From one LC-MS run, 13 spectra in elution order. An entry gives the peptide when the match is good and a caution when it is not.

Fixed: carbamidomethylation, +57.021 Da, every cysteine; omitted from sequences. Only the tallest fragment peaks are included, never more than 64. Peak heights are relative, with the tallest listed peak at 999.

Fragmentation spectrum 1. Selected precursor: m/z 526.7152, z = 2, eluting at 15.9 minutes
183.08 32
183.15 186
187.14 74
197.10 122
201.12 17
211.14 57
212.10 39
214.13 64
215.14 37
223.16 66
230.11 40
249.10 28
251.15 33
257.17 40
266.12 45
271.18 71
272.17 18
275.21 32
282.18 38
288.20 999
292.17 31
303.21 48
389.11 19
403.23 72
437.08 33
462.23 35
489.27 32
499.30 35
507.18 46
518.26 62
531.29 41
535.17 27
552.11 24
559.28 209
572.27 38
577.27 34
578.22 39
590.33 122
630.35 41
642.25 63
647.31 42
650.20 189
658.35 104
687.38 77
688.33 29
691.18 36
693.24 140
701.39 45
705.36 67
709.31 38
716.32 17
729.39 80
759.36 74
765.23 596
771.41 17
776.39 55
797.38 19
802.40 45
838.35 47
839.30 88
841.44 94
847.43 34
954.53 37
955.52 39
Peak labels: -
Peptide: no reliable match
Neutral mass: 1051.416 Da

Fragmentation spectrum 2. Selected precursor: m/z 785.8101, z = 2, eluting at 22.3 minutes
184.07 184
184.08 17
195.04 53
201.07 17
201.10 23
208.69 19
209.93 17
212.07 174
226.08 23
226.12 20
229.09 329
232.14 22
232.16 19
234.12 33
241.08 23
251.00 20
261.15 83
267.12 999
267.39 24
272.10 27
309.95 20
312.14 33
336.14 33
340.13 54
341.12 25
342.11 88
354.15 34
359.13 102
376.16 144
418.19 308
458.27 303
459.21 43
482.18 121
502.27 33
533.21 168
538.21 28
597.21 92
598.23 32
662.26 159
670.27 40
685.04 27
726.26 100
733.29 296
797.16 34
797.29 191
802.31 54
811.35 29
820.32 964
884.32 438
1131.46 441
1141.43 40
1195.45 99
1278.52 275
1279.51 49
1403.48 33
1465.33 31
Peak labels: {"y6": 726.26, "y7 +A": 797.29, "y8 +S": 884.32, "b6-NH3": 670.27}
Peptide: VEQSNESAAQSTCC (uncertain)
Neutral mass: 1569.606 Da

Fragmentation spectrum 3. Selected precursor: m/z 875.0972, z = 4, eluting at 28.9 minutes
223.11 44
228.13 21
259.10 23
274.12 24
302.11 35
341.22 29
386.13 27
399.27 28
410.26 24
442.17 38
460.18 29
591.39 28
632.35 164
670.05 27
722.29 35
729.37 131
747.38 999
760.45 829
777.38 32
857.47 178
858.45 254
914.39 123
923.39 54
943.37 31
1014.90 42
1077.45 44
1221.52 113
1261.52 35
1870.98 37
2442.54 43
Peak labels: -
Peptide: no reliable match
Neutral mass: 3496.360 Da

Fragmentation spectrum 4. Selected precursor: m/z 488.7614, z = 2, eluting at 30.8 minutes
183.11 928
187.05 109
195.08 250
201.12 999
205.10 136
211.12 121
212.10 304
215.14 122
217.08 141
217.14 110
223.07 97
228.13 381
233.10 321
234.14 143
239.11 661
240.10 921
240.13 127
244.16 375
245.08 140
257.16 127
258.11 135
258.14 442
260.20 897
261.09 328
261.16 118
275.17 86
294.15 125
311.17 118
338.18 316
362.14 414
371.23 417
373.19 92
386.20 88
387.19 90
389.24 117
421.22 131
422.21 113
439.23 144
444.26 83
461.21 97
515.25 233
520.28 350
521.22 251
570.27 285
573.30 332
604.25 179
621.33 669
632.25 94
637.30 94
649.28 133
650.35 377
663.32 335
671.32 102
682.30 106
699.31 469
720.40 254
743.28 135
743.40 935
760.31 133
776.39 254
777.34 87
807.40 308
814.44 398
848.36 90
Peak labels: {"y2 +LK": 260.20, "y3 +E": 389.24, "y4 +M": 520.28, "y5 +T": 621.33, "y5++": 311.17, "y6 +V": 720.40, "y3-H2O": 371.23, "b2-H2O": 239.11, "b2-NH3": 240.10, "b3-H2O": 338.18, "b4-H2O": 439.23, "b5-H2O": 570.27, "b6-H2O": 699.31, "internal TME": 362.14, "internal VTME": 461.21}
Peptide: QQVTMELK (probable)
Modifications: none
Molecular formula: C41H73N11O14S
Neutral mass: 975.508 Da

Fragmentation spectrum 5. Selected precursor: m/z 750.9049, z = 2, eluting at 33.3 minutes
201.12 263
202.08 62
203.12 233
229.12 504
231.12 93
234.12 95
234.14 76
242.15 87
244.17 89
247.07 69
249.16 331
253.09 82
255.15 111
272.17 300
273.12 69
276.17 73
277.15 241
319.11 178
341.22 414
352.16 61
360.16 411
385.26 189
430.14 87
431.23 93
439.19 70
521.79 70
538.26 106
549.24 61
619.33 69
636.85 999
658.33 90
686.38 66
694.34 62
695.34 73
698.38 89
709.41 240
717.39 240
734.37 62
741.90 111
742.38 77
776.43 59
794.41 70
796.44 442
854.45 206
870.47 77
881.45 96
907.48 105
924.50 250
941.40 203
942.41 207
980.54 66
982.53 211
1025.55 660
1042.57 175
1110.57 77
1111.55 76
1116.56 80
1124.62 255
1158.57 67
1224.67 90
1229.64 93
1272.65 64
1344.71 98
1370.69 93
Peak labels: {"y2 +PR": 272.17, "y3 +L": 385.26, "y9": 1042.57, "y9++": 521.79, "y11++ +MV": 636.85, "b2 +LD": 229.12, "b3 +M": 360.16, "y2-NH3": 255.15, "y6-NH3": 709.41, "y7-NH3": 796.44, "y8-NH3": 924.50, "y9-NH3": 1025.55, "y10-NH3": 1124.62, "y12-NH3": 1370.69, "a2": 201.12, "precursor-H2O++": 741.90, "precursor-NH3++": 742.38, "internal MV-CO": 203.12, "internal MV": 231.12, "internal DM": 247.07, "internal QSG": 273.12}
Peptide: LDMVTQSGQRLPR (probable)
Modifications: none
Molecular formula: C62H109N21O20S
Neutral mass: 1499.795 Da

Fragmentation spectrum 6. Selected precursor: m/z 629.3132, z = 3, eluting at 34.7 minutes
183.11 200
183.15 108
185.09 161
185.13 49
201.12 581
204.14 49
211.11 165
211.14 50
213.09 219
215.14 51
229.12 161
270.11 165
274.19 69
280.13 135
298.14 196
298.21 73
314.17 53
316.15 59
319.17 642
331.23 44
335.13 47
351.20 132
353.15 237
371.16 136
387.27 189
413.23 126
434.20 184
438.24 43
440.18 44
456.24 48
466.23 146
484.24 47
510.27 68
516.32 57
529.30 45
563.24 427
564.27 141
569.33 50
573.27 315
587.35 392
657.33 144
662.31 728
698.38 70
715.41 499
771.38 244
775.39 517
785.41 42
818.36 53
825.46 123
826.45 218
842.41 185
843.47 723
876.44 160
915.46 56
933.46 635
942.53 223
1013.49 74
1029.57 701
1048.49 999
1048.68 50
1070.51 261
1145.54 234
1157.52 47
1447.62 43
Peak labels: -
Peptide: not identified
Neutral mass: 1884.918 Da
A peptide near this m/z would explain some peaks: LPDGTLVEDGSR, charge 2, m/z 629.82; its peaks: b2 211.14, y3 319.17, y4 434.20, b5 484.24, y5 563.24, y6 662.31, y7 775.39, y8 876.44, y9 933.46, y10 1048.49, y11 1145.54

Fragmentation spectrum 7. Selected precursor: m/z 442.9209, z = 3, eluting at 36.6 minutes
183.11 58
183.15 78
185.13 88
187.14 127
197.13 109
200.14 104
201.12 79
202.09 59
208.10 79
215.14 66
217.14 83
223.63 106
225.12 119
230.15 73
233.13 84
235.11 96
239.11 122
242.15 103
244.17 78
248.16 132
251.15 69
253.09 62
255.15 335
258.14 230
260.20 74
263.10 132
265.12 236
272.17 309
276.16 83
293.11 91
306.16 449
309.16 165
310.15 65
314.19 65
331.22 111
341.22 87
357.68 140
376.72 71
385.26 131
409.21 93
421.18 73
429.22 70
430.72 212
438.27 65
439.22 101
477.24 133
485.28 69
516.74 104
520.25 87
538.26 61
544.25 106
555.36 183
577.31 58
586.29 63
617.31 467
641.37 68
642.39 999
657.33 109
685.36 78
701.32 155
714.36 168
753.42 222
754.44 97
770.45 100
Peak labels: -
Peptide: no confident match
Neutral mass: 1325.741 Da

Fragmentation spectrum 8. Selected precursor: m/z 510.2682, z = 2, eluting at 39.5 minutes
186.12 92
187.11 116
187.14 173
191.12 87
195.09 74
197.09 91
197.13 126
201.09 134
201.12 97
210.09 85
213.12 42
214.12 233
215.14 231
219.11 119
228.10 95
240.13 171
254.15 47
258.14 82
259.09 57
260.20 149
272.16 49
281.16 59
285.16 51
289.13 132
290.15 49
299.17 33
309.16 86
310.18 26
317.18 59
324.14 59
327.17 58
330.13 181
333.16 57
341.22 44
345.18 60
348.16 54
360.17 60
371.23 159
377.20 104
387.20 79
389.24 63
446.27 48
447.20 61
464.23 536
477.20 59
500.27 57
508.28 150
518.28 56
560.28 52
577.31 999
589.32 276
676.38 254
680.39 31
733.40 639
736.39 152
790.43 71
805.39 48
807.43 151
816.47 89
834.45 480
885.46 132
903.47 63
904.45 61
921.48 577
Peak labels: {"y3 +AMR": 377.20, "y5 +SL": 577.31, "y7 +VG": 733.40, "y2-NH3": 289.13, "y3-NH3": 360.17, "y5-NH3": 560.28, "y6-NH3++": 309.16, "internal SAV-H2O": 240.13, "internal SLA-H2O": 254.15, "internal SAV": 258.14, "internal SLA": 272.16}
Peptide: QSAVGSLAMR (outside chance); alternatively QSAGVSLAMR (outside chance)
Neutral mass: 1018.522 Da
Probable second peptide in the scan: VSTGVLSAMR, charge 2, m/z 510.78; its peaks: b2 187.11, b4 345.18, y4 464.23, y6 676.38, y8 834.45, y9 921.48

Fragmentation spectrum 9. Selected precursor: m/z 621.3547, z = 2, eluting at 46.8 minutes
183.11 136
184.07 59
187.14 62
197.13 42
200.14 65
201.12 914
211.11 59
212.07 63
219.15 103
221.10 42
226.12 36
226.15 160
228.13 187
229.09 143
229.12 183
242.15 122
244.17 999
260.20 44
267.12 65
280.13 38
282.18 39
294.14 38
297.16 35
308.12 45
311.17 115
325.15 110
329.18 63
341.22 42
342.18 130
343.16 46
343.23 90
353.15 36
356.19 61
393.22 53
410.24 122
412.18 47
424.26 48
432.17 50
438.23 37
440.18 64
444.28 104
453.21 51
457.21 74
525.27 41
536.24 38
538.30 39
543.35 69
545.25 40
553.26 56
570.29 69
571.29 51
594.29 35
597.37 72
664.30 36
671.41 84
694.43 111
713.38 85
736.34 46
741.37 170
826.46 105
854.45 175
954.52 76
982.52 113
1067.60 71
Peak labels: {"y2 +PK": 244.17, "y3 +V": 343.23, "y4 +T": 444.28, "y5 +V": 543.35, "y6 +Q": 671.41, "b2 +DL": 229.12, "b3 +N": 343.16, "b4 +N": 457.21, "b5 +L": 570.29, "y2-H2O": 226.15, "b2-H2O": 211.11, "b3-H2O": 325.15, "b4-NH3": 440.18, "b5-NH3": 553.26, "a2": 201.12, "internal VP": 197.13, "internal LN-CO": 200.14, "internal LN": 228.13, "internal NN": 229.09, "internal LQ": 242.15, "internal QVT-H2O": 311.17, "internal QVT": 329.18, "internal LQV": 341.22, "internal LNN": 342.18, "internal NLQ": 356.19}
Peptide: DLNNLQVTVPK at M+1 (probable)
Modifications: none
Molecular formula: C54H93N15O18
Neutral mass: 1240.695 Da (M+1 peak)

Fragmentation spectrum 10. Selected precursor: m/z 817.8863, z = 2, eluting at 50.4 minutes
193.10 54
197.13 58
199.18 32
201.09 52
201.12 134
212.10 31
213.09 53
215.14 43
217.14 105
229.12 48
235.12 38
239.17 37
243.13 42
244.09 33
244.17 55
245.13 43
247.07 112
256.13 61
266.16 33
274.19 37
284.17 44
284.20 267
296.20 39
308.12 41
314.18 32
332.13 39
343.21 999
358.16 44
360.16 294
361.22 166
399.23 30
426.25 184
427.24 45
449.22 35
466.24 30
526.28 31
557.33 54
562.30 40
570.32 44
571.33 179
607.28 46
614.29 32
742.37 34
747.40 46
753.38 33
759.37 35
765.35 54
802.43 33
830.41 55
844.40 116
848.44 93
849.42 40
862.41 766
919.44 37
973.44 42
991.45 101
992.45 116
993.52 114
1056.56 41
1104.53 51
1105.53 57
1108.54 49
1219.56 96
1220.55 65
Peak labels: -
Peptide: no peptide assigned
Neutral mass: 1633.758 Da

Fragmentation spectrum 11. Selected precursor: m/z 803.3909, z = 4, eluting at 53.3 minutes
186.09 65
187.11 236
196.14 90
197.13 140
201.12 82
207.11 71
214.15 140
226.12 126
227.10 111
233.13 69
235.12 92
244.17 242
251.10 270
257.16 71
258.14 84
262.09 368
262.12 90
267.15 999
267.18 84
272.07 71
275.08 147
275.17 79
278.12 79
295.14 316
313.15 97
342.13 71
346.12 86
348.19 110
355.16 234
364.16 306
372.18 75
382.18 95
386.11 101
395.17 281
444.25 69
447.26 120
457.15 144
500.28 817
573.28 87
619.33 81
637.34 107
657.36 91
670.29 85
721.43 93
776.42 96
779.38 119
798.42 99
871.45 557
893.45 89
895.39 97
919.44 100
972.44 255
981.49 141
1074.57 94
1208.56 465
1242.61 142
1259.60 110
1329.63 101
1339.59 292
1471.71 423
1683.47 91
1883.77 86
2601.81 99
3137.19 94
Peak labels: {"y2 +QK": 275.17, "y4 +PQ": 500.28, "y5 +H": 637.34, "y7 +PH": 871.45, "y12": 1471.71, "b2 +FF": 295.14, "b3 +S": 382.18, "y2-H2O": 257.16, "y2-NH3": 258.14, "y10-NH3": 1242.61, "b3-H2O": 364.16, "a2": 267.15, "internal CNA": 346.12, "internal PHH": 372.18, "internal SLKD": 444.25}
Peptide: FFSVECNAVLESLKDPDEMKPHHPQQK (probable)
Modifications: only the fixed ones
Molecular formula: C141H216N38O44S2
Species: Leishmania mexicana
Neutral mass: 3209.534 Da

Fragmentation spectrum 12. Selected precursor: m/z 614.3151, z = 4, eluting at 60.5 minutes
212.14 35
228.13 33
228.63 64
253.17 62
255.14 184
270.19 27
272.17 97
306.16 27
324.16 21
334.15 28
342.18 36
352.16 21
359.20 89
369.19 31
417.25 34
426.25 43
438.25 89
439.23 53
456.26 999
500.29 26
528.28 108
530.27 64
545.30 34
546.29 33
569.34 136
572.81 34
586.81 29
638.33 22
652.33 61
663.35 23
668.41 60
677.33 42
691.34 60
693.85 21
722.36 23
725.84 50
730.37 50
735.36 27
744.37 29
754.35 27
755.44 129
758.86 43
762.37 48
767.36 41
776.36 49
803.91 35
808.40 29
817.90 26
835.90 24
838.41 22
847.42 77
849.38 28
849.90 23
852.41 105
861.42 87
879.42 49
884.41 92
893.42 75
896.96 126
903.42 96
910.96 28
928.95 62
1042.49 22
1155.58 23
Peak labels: -
Peptide: unassigned
Neutral mass: 2453.231 Da

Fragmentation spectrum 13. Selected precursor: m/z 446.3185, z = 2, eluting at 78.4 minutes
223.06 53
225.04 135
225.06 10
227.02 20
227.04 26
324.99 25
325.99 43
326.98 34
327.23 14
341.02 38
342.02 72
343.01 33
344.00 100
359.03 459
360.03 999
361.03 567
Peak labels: -
Peptide: unidentified
Neutral mass: 890.622 Da

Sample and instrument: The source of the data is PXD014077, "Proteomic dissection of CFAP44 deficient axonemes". The sample derives from Leishmania mexicana MHOM/GT/2001/U1103. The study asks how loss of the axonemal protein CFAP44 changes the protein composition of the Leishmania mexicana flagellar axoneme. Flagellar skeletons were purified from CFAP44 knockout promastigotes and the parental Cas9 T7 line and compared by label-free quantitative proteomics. Experimental condition: strain: MHOM/GT/2001/U1103 Cas9 T7; material: flagellar skeletons (axonemes) of promastigotes; genotype: parental (Cas9 T7); extract: detergent- and salt-insoluble flagellar skeleton fraction. For digestion, trypsin was used. Instrument = Q Exactive; fragmentation = HCD.